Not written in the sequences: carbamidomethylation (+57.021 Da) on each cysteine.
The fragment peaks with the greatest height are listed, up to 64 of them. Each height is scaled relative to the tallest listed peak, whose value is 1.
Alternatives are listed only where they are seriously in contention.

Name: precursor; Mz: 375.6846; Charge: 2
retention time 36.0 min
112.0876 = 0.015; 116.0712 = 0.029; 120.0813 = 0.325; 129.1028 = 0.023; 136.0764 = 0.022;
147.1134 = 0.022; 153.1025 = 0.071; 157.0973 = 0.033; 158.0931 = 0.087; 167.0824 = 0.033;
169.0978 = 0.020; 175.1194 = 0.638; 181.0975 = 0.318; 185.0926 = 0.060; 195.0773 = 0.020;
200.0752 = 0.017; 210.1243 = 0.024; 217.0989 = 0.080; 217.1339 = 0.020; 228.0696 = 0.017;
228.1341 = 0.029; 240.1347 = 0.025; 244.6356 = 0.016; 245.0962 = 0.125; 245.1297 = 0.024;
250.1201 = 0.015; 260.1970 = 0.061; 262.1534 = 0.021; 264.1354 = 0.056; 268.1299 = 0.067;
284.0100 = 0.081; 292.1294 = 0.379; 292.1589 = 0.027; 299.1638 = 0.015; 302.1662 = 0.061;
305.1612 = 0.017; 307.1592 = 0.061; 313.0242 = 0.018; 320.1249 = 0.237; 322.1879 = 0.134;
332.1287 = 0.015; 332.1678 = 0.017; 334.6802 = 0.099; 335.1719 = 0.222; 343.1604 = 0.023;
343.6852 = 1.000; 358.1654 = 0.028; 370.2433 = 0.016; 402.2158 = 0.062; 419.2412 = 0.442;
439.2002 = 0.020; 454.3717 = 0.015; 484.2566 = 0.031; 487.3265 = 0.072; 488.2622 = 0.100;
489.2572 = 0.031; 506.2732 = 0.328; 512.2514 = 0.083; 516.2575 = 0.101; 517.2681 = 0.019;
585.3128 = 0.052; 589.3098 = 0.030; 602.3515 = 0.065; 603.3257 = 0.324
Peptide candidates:
#1 M(+15.99)PSPFR, probability 0.99
Calculated monoisotopic mass: 749.3530 Da; Mass error: +2.1 ppm; Protein match: Protein ITPRID2 (ITPRID2, P28290); Position in protein: 1038-1043; Protein's organism: Homo sapiens; Precursor neutral mass: 749.355 Da; Order not fixed by the main ion series: none
Peaks accounted for:
ion	m/z
Imm-R-NH3	112.0876
Imm-F	120.0813
internal-PS-CO	157.0973
y1-NH3	158.0931
internal-PS-H2O	167.0824
y1	175.1194
b2-CH4SO	181.0975
internal-PS	185.0926
a2	217.0989
y4-H2O 2+	244.6356
b2	245.0962
y4-NH3 2+	245.1297
b3-CH4SO	268.1299
y5 2+	302.1662
y2-NH3	305.1612
y2	322.1879
b3	332.1287
p-CH4SO 2+	343.6852
y3-NH3	402.2158
y3	419.2412
y4-H2O	488.2622
y4	506.2732
b5-CH4SO	512.2514
y5-H2O	585.3128
y5	603.3257

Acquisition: The sample was obtained from Homo sapiens. Protein digestion was performed with trypsin. Precursor fragmentation: HCD.